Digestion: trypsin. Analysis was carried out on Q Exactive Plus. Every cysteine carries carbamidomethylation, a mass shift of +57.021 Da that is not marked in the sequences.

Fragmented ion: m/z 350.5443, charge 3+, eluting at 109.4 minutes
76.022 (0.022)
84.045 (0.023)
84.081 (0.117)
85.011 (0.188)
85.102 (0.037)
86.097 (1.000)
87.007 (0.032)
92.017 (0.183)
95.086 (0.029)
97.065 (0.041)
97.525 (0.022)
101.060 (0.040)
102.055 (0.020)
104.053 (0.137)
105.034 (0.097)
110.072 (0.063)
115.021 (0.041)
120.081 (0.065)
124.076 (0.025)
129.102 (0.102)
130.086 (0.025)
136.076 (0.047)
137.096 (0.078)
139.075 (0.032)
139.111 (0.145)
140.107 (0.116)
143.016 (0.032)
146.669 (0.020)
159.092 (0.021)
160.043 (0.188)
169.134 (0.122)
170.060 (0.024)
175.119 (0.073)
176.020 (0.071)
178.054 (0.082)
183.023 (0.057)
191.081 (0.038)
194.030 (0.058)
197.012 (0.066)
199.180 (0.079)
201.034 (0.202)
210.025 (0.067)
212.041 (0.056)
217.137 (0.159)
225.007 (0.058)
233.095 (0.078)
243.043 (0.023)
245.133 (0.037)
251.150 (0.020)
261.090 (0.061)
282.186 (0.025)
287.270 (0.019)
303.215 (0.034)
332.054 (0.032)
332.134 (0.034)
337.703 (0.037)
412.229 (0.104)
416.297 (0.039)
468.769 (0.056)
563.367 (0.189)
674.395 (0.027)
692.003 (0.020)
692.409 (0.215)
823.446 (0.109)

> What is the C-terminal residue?
Arginine, i.e. R.

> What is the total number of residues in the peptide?
A total of 8 residues.

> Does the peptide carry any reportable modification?
No, nothing to report.

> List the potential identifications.
ILMEFLKR, near certain

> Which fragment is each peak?
86.097 (L/I immonium); 692.409 (y5); 563.367 (y4); 217.137 (internal LM-CO); 104.053 (M immonium); 84.081 (K-NH3 immonium); 823.446 (y6); 412.229 (y6++); 199.180 (a2); 233.095 (internal ME-CO); 175.119 (y1); 120.081 (F immonium); 261.090 (internal ME); 468.769 (y7++); 416.297 (y3); 245.133 (internal LM); 337.703 (y5-H2O++); 303.215 (y2); 674.395 (y5-H2O); 282.186 (y4++); 84.045 (E-H2O immonium); 102.055 (E immonium)